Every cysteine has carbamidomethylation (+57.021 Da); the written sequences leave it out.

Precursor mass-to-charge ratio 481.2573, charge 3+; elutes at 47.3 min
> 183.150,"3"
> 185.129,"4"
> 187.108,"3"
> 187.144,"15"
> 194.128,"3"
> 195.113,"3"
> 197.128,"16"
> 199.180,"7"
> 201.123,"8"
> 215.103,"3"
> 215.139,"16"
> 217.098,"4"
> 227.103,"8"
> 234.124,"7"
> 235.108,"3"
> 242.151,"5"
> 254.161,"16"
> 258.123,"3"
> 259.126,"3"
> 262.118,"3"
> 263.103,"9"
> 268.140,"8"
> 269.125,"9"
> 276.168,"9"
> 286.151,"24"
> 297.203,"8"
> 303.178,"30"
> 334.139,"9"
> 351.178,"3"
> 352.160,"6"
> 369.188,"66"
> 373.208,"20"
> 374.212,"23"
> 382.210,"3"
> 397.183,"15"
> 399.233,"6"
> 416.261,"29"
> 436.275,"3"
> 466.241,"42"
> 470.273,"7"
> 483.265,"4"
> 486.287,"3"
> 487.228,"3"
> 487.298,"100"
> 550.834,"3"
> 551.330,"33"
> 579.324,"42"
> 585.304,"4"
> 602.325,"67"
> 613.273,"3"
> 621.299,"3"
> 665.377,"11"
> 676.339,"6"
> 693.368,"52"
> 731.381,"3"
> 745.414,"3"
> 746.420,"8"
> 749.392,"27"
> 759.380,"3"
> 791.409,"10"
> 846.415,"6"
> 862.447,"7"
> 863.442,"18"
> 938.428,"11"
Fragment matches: 185.13 is internal-AL, 234.12 is internal-NF-28, 235.11 is internal-FD-28, 242.15 is internal-LQ, 254.16 is b2, 262.12 is internal-NF, 263.10 is internal-FD, 286.15 is y2-17, 303.18 is y2, 334.14 is internal-FDA, 351.18 is b3-18, 352.16 is b3-17, 369.19 is b3, 399.23 is y3-17, 416.26 is y3, 466.24 is b4, 470.27 is y4-17, 487.30 is y4, 551.33 is a5, 579.32 is b5, 585.30 is y5-17, 602.33 is y5, 665.38 is a6, 676.34 is b6-17, 693.37 is b6, 731.38 is y6-18, 749.39 is y6, 846.42 is y7-17, 863.44 is y7, 938.43 is b8-17
Candidates, best first:
- PRDPLNFDALQR - 99%
Formula: C63H100N20O19 | Theoretical neutral mass: 1440.7474 Da | Precursor error: +1.9 ppm | Explained intensity: 73% | Protein match: Uncharacterized protein (LMXM_11_0890, E9ANN3) | Residues: 157-168 | Protein's organism: Leishmania mexicana | Precursor neutral mass: 1440.750 Da

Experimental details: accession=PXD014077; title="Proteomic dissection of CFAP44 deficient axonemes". The specimen is from Leishmania mexicana MHOM/GT/2001/U1103. Conditions of this sample: strain: MHOM/GT/2001/U1103 Cas9 T7; material: flagellar skeletons (axonemes) of promastigotes; genotype: parental (Cas9 T7); extract: detergent- and salt-insoluble flagellar skeleton fraction. The peptides come from proteins digested with trypsin. Recorded with HCD fragmentation (instrument: Q Exactive).